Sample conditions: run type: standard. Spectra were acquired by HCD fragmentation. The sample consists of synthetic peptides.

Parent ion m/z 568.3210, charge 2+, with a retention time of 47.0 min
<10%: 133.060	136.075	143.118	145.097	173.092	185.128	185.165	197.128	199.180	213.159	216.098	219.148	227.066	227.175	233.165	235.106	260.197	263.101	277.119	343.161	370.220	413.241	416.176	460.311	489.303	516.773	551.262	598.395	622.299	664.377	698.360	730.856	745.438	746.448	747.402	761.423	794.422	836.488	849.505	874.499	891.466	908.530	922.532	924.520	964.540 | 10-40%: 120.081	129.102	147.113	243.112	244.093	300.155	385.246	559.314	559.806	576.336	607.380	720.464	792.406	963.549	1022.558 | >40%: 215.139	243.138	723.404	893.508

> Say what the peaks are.
* 120.081 = immonium F
* 129.102 = y1-H2O
* 147.113 = y1
* 215.139 = a2
* 235.106 = int. FS
* 243.138 = b2
* 260.197 = y2
* 300.155 = b3
* 385.246 = a4
* 413.241 = b4
* 489.303 = y5
* 559.314 = p-H2O^2
* 559.806 = p-NH3^2
* 576.336 = y6
* 723.404 = y7
* 836.488 = y8
* 893.508 = y9
* 1022.558 = y10

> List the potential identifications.
LEGLFSAASLK (confident, 99%)

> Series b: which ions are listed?
b2, b3 and b4.

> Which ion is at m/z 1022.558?
Peak at m/z 1022.558, assigned y10: the last 10 residues (EGLFSAASLK), charge 1+.

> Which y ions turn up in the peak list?
y1, y2, y5, y6, y7, y8, y9 and y10.